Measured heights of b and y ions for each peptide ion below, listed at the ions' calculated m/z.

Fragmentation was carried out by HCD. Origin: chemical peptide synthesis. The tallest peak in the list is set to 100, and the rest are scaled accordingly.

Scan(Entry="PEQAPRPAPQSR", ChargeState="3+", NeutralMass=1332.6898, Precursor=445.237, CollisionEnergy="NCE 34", peakList=[
    (175.1190,5,"y1+"),
    (227.1026,12,"b2+"),
    (244.1348,2,"y4++"),
    (262.1510,1,"y2+"),
    (328.1797,1,"y6++"),
    (340.1797,3,"b6++"),
    (355.1612,5,"b3+"),
    (426.1983,3,"b4+"),
    (454.7567,17,"y8++"),
    (487.2623,6,"y4+"),
    (490.2752,20,"y9++"),
    (536.7803,3,"b10++"),
    (554.3045,74,"y10++"),
    (618.8258,100,"y11++"),
    (655.3522,11,"y6+")
])

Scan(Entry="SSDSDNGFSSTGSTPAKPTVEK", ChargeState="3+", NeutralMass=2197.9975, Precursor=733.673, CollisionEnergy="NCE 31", peakList=[
    (147.1128,42,"y1+"),
    (175.0713,58,"b2+"),
    (276.1554,19,"y2+"),
    (290.0983,32,"b3+"),
    (377.1303,10,"b4+"),
    (435.2582,28,"y8++"),
    (557.8088,14,"y11++"),
    (573.3243,69,"y5+"),
    (608.3326,22,"y12++"),
    (651.8486,35,"y13++"),
    (695.3646,100,"y14++"),
    (768.8989,43,"y15++"),
    (797.4096,69,"y16++"),
    (854.4310,47,"y17++"),
    (869.5091,97,"y8+"),
    (911.9445,33,"y18++"),
    (955.4605,29,"y19++"),
    (970.5568,16,"y9+"),
    (1012.9740,24,"y20++"),
    (1114.6102,28,"y11+"),
    (1389.7220,23,"y14+")
])

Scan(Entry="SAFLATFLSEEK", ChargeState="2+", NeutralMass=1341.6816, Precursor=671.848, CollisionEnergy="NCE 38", peakList=[
    (147.1128,18,"y1+"),
    (159.0764,42,"b2+"),
    (276.1554,40,"y2+"),
    (306.1448,100,"b3+"),
    (405.1980,18,"y3+"),
    (419.2289,9,"b4+"),
    (490.2660,2,"b5+"),
    (492.2300,91,"y4+"),
    (591.3137,1,"b6+"),
    (605.3141,43,"y5+"),
    (738.3821,2,"b7+"),
    (752.3825,29,"y6+"),
    (853.4302,41,"y7+"),
    (924.4673,61,"y8+"),
    (1037.5514,17,"y9+"),
    (1184.6198,5,"y10+")
])

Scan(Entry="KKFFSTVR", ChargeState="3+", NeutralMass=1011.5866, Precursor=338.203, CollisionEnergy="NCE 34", peakList=[
    (129.1022,73,"b2++"),
    (137.5973,1,"y2++"),
    (175.1190,100,"y1+"),
    (188.1212,3,"y3++"),
    (231.6372,1,"y4++"),
    (257.1972,2,"b2+"),
    (274.1874,66,"y2+"),
    (276.1707,6,"b4++"),
    (370.2105,1,"b6++"),
    (375.2350,82,"y3+"),
    (404.2656,4,"b3+"),
    (442.7531,2,"y7++"),
    (462.2671,62,"y4+"),
    (551.3340,1,"b4+"),
    (609.3355,9,"y5+"),
    (756.4039,5,"y6+")
])

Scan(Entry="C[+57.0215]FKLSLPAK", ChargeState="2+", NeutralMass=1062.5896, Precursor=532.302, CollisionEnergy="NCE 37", peakList=[
    (147.1128,63,"y1+"),
    (218.1499,26,"y2+"),
    (308.1064,17,"b2+"),
    (315.2027,100,"y3+"),
    (375.2044,1,"b6++"),
    (378.7525,3,"y7++"),
    (423.7307,1,"b7++"),
    (428.2867,10,"y4+"),
    (436.2013,7,"b3+"),
    (452.2867,4,"y8++"),
    (515.3188,18,"y5+"),
    (549.2853,14,"b4+"),
    (628.4028,29,"y6+"),
    (636.3174,16,"b5+"),
    (749.4014,20,"b6+"),
    (756.4978,27,"y7+"),
    (903.5662,3,"y8+"),
    (917.4913,2,"b8+")
])

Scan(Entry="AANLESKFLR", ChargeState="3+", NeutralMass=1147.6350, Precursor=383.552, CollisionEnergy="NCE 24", peakList=[
    (143.0815,27,"b2+"),
    (175.1190,8,"y1+"),
    (218.1394,1,"y3++"),
    (257.1244,4,"b3+"),
    (282.1868,1,"y4++"),
    (288.2030,6,"y2+"),
    (325.7029,9,"y5++"),
    (370.2085,1,"b4+"),
    (390.2242,8,"y6++"),
    (435.2714,22,"y3+"),
    (446.7662,34,"y7++"),
    (487.7689,1,"b9++"),
    (503.7876,100,"y8++"),
    (539.3062,81,"y9++"),
    (563.3664,7,"y4+"),
    (650.3984,32,"y5+"),
    (779.4410,34,"y6+"),
    (892.5251,5,"y7+")
])

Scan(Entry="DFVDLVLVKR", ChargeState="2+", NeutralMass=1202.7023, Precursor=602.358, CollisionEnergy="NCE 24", peakList=[
    (175.1190,18,"y1+"),
    (263.1026,79,"b2+"),
    (303.2139,15,"y2+"),
    (362.1711,23,"b3+"),
    (402.2823,22,"y3+"),
    (421.7766,16,"y7++"),
    (471.3108,79,"y8++"),
    (477.1980,35,"b4+"),
    (515.3664,46,"y4+"),
    (544.8450,58,"y9++"),
    (590.2820,33,"b5+"),
    (614.4348,56,"y5+"),
    (689.3505,16,"b6+"),
    (727.5189,46,"y6+"),
    (802.4345,13,"b7+"),
    (842.5458,100,"y7+"),
    (901.5029,5,"b8+"),
    (941.6143,45,"y8+")
])